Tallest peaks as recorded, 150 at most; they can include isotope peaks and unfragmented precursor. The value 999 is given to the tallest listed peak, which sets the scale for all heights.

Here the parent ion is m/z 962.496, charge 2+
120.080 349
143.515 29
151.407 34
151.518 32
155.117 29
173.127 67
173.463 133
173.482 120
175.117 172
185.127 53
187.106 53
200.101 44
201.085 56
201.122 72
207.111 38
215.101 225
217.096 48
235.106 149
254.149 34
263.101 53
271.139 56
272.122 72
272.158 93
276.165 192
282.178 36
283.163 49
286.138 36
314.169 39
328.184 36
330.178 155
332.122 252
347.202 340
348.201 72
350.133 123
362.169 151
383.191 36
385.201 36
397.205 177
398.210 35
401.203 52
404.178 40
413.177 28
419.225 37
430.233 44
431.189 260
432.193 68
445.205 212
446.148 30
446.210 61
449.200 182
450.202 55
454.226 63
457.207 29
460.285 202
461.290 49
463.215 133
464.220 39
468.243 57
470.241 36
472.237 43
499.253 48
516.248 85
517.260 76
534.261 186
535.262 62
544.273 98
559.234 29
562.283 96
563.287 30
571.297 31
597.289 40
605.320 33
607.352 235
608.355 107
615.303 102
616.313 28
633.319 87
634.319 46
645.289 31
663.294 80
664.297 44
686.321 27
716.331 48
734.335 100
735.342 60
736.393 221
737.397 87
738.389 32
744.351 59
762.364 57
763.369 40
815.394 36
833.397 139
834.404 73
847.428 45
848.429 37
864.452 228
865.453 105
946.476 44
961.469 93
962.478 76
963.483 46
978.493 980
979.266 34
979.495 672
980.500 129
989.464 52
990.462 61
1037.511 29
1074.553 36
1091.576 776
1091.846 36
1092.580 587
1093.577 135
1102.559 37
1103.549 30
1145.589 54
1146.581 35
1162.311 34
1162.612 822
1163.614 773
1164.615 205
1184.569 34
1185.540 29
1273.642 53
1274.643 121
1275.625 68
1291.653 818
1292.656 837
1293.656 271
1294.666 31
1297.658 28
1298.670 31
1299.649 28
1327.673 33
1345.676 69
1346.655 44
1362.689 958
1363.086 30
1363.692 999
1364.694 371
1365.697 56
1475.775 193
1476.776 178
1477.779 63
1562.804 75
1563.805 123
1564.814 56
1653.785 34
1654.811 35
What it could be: {"VDFSLAEAINQEFLATR": "99%"}
Mods: none
Chemical formula: C86H134N22O28
Calculated monoisotopic mass: 1922.9738 Da
Explained intensity: 81%
Backbone bonds with an ion: 15 of 16
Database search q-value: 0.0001
Taxon: Labeo rohita
Observed mass: 1922.977 Da
Residues whose order the peaks leave open: V1-D2
Peaks accounted for: imm(F) 120.080; SL-CO internal 173.127; y1 175.117; LA internal 185.127; a2 187.106; AE internal 201.085; SL internal 201.122; FS-CO internal 207.111; b2 215.101; FS-H2O internal 217.096; FS internal 235.106; SLA-H2O internal 254.149; DF internal 263.101; AEA internal 272.122; SLA internal 272.158; y2 276.165; LAE internal 314.169; y3-NH3 330.178; DFS-H2O internal 332.122; y3 347.202; DFS internal 350.133; b3 362.169; SLAE internal 401.203; FSLA internal 419.225; b4-H2O 431.189; b4-H2O 13C 432.193; b4 449.200; b4 13C 450.202; y4 460.285; y4 13C 461.290; DFSL internal 463.215; DFSL internal 13C 464.220; b5-H2O 544.273; b5 562.283; b5 13C 563.287; y5 607.352; y5 13C 608.355; b6-H2O 615.303; b6 633.319; b6 13C 634.319; y6 736.393; y6 13C 737.397; y13++ 738.389; b7-H2O 744.351; b7 762.364; b7 13C 763.369; b8-H2O 815.394; b8 833.397; b8 13C 834.404; y7-NH3 847.428; y7-NH3 13C 848.429; y7 864.452; y7 13C 865.453; b9 946.476; y8 978.493; y8 13C 979.495; y8 13C2 980.500; y9-NH3 1074.553; y9 1091.576; y9 13C 1092.580; y9 13C2 1093.577; y10-NH3 1145.589; y10 1162.612; y10 13C 1163.614; y10 13C2 1164.615; y11-H2O 1273.642; y11 1291.653; y11 13C 1292.656; y11 13C2 1293.656; y11 13C3 1294.666; y12-NH3 1345.676; y12 1362.689; y12 13C 1363.692; y12 13C2 1364.694; y12 13C3 1365.697; y13 1475.775; y13 13C 1476.776; y13 13C2 1477.779; y14 1562.804; y14 13C 1563.805; y14 13C2 1564.814
Another precursor seems to contribute: QAAPC[Carbamidomethyl]VLFFDELDSIAK, charge 2, m/z 962.49; its peaks: b2 200.101; b3 271.139; y9 1037.511; y10 1184.569; y11 1297.658

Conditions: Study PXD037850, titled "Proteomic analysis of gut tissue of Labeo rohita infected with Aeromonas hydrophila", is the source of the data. Material from Labeo rohita was analysed. Sample details: material: intestine tissue; treatment: vehicle (PBS injection); time: 48 hours post infection. Digestion of the proteins employed trypsin. Tandem mass spectra were obtained on Orbitrap Fusion by means of HCD fragmentation.